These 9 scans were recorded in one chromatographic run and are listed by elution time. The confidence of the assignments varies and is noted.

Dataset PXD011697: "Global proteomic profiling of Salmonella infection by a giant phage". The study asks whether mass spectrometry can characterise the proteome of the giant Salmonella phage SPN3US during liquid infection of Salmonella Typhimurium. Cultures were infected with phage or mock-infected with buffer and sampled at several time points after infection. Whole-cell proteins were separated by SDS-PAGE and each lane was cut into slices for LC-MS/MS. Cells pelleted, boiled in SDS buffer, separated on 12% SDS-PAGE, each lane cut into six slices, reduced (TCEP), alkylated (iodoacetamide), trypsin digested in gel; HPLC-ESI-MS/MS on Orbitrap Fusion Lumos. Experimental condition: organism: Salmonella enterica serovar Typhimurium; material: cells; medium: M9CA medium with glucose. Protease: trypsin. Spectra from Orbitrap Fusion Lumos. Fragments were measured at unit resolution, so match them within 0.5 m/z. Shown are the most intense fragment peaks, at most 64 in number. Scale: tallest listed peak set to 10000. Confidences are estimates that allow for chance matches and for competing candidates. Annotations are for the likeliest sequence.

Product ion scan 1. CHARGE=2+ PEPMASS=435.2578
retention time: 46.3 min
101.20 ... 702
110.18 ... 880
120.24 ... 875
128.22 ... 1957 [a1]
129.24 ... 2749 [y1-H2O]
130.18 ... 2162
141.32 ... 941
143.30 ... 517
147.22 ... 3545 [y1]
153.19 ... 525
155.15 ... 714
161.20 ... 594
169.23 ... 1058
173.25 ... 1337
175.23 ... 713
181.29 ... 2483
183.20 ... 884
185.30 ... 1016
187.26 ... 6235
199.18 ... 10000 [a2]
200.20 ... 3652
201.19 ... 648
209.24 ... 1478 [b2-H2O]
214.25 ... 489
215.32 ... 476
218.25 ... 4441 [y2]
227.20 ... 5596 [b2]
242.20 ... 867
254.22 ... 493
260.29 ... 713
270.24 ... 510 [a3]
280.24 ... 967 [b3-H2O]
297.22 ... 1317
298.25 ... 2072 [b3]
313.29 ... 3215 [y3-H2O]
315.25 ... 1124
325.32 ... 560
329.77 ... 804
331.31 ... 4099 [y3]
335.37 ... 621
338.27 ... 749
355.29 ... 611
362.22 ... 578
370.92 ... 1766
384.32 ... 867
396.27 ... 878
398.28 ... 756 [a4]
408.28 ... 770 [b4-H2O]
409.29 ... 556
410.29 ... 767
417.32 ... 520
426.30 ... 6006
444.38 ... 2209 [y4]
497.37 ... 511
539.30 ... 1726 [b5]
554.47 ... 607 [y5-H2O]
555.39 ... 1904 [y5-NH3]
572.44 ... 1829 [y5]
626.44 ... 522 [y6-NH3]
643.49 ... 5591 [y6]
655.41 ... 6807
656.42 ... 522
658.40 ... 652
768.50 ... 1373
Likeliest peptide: (+26.02)-EAAQILAK (prob. 90%)
Cleavages seen: 6 of 7 | Measured neutral mass: 868.501 Da

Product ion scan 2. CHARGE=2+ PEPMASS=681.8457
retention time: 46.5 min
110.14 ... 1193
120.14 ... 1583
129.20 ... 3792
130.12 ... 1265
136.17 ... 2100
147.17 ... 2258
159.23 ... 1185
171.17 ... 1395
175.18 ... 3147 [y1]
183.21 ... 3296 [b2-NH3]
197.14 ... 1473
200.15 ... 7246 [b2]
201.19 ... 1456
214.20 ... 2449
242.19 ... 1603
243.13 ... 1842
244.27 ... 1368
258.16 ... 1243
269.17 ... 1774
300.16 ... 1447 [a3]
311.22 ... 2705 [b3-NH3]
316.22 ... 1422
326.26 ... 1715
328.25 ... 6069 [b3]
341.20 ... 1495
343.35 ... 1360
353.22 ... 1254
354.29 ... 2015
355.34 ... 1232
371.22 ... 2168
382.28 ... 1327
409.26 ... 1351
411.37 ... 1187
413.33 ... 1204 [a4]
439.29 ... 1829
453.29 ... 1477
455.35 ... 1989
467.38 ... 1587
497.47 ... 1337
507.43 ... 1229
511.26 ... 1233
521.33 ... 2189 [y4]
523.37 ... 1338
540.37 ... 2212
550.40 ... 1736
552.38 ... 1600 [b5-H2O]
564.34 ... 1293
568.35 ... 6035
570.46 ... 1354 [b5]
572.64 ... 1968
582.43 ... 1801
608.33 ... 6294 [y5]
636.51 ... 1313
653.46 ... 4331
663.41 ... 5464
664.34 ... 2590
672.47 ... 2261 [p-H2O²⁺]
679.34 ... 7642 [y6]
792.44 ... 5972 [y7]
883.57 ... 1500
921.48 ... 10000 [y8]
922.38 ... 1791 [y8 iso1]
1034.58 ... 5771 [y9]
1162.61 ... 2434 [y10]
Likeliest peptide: AQQIELASSVC(+57.02)R at M+1 (prob. 99%)
Cleavages seen: 8 of 11 | Measured neutral mass: 1361.677 Da (M+1 peak)

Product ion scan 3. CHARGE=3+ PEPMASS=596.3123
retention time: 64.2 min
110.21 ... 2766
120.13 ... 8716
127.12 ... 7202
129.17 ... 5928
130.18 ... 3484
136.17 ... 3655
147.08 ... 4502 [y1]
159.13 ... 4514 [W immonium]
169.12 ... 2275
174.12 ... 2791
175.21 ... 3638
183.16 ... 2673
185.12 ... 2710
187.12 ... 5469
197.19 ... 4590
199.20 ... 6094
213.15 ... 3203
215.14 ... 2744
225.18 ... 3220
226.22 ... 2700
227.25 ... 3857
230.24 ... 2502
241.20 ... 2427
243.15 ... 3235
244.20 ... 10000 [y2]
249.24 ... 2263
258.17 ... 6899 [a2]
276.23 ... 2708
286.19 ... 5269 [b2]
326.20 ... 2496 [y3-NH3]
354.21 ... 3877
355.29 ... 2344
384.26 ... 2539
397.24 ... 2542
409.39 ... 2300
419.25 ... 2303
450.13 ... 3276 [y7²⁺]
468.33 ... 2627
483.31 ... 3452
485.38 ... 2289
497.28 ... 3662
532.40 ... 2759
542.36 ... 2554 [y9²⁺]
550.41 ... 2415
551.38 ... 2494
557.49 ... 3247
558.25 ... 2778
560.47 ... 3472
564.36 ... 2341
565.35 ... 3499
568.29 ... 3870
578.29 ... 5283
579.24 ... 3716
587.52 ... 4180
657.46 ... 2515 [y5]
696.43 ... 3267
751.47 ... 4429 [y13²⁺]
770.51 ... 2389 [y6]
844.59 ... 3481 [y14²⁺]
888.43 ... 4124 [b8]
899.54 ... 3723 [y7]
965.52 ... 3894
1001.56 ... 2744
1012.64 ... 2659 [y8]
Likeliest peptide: VWDSTDALELK(+57.02)EVPK (prob. 70%)
Measured neutral mass: 1785.915 Da

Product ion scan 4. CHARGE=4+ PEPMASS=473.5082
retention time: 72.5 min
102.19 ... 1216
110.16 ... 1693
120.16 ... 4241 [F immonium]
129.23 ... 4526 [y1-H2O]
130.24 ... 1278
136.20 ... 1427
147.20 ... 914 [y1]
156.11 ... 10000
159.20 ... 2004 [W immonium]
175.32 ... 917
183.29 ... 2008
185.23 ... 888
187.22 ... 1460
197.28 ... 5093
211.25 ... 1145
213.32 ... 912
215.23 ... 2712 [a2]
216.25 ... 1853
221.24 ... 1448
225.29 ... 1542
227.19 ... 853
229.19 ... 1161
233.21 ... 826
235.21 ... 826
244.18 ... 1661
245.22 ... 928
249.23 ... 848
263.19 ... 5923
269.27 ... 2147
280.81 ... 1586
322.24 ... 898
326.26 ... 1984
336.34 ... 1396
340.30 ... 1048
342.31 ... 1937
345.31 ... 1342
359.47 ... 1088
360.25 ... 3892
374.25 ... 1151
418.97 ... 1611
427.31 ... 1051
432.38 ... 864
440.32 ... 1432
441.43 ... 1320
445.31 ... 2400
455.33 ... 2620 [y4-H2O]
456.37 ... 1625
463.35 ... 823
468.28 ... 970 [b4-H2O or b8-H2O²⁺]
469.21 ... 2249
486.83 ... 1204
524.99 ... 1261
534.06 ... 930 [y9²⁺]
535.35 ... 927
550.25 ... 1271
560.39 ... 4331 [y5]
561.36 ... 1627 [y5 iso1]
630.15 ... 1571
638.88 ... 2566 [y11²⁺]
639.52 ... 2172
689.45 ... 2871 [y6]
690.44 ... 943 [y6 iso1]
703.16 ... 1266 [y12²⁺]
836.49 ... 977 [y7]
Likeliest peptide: ELGWKPLETFESGIRK at M+1 (prob. 99%)
Cleavages seen: 7 of 15 | Measured neutral mass: 1890.004 Da (M+1 peak)

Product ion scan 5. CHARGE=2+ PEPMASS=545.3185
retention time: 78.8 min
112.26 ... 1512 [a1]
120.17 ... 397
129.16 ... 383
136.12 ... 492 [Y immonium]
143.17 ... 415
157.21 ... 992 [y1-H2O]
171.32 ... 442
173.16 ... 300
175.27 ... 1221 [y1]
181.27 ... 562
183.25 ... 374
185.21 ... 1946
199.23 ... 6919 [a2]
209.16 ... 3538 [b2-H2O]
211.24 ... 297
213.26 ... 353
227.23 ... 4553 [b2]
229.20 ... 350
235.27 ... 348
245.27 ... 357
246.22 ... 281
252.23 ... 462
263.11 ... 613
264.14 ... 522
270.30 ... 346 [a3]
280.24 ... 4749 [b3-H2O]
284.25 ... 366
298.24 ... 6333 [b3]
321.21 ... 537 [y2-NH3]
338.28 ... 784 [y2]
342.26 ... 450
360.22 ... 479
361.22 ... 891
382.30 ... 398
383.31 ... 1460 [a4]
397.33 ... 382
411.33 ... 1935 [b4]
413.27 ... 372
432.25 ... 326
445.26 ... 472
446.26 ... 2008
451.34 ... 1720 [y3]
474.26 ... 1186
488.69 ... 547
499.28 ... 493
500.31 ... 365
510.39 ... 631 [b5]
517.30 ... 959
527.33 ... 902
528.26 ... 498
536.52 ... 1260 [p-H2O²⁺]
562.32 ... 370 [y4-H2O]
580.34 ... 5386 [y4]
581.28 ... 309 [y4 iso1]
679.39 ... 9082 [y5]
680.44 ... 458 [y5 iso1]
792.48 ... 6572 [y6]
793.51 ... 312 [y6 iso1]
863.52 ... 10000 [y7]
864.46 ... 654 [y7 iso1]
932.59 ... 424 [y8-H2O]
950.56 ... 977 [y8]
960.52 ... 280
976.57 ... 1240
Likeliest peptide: (+26.02)-LSALVEIYR (prob. 80%)
Measured neutral mass: 1088.622 Da

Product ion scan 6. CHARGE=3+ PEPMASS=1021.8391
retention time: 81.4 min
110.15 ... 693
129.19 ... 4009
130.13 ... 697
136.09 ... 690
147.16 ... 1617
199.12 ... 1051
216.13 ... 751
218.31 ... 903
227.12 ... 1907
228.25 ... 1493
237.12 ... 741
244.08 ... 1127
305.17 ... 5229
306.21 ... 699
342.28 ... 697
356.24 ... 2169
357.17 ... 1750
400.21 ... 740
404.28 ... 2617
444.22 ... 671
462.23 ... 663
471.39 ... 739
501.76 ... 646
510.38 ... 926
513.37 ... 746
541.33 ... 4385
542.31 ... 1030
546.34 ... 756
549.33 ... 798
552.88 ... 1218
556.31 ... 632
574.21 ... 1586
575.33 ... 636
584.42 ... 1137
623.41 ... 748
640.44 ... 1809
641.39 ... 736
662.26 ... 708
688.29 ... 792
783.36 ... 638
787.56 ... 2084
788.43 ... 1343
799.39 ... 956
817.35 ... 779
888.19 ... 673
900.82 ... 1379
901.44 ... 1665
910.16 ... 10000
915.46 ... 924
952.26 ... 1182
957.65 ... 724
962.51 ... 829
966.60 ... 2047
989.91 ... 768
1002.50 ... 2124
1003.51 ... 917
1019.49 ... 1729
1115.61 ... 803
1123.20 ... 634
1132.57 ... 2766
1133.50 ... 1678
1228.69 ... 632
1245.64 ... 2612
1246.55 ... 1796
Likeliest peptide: unassigned
Measured neutral mass: 3062.495 Da

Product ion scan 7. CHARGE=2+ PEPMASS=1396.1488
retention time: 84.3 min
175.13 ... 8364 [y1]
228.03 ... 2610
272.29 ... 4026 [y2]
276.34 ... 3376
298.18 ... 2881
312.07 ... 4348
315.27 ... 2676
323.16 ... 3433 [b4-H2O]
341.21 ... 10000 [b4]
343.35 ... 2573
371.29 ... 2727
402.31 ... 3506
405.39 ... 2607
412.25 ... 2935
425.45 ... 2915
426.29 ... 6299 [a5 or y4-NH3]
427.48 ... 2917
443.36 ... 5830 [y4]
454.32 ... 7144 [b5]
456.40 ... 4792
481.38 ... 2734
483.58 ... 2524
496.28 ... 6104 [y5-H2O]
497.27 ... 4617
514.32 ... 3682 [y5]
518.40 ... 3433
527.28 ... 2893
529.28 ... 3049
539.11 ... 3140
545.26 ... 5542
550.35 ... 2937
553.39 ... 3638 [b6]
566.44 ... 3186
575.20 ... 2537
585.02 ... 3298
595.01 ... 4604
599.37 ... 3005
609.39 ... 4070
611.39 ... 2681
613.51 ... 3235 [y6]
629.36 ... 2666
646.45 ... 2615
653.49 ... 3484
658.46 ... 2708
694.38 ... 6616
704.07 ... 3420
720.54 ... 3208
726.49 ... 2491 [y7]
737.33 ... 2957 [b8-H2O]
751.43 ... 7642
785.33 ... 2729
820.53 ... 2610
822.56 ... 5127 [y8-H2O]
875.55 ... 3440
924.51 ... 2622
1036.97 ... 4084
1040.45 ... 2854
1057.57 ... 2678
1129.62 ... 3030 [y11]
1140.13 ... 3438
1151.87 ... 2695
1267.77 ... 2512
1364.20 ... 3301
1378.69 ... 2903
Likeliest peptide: (+26.02)-EAGGIVSDFTGGHNYMMTGNIVAGNPR (prob. 40%)
Measured neutral mass: 2790.283 Da

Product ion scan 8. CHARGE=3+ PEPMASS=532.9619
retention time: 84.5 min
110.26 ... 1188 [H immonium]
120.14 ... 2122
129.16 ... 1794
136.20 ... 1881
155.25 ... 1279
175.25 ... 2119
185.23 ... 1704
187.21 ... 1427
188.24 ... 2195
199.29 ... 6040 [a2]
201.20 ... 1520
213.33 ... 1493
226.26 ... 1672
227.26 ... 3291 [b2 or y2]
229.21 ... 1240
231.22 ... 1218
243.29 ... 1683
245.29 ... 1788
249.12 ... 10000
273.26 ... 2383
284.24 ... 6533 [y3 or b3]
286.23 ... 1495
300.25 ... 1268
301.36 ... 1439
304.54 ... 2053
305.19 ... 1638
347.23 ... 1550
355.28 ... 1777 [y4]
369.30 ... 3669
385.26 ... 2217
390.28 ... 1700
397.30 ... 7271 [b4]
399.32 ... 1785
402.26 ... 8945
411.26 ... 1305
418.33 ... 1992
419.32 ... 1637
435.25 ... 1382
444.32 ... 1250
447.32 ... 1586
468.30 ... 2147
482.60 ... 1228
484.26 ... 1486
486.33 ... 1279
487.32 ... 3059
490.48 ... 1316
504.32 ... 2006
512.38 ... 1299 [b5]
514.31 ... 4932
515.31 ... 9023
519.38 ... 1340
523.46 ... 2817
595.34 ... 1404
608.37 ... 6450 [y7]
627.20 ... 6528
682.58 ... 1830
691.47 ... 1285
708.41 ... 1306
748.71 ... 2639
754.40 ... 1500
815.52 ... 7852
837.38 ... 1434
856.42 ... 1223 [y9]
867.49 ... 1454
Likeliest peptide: LIGIDILTM(+15.99)PGVAGHA at M+3 (prob. 40%)
Measured neutral mass: 1595.864 Da (M+3 peak)

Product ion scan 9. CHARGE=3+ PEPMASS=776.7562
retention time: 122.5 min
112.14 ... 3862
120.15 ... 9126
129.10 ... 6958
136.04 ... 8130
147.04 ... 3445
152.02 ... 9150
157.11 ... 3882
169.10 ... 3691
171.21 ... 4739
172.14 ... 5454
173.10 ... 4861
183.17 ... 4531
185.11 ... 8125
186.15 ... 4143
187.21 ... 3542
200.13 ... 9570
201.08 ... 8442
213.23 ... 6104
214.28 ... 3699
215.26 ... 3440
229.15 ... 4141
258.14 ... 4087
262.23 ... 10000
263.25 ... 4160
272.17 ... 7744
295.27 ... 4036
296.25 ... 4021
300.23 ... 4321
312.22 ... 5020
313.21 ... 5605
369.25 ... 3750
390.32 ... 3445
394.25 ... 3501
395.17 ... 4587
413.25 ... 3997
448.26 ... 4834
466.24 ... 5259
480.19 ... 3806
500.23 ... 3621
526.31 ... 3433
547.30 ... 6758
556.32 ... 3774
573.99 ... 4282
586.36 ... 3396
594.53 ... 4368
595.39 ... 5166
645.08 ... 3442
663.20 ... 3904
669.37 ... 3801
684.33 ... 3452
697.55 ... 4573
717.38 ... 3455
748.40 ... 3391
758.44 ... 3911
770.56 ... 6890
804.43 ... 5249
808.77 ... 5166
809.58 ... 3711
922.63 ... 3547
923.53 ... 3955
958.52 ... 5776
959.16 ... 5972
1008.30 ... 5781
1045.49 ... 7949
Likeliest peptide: not identified
Measured neutral mass: 2327.247 Da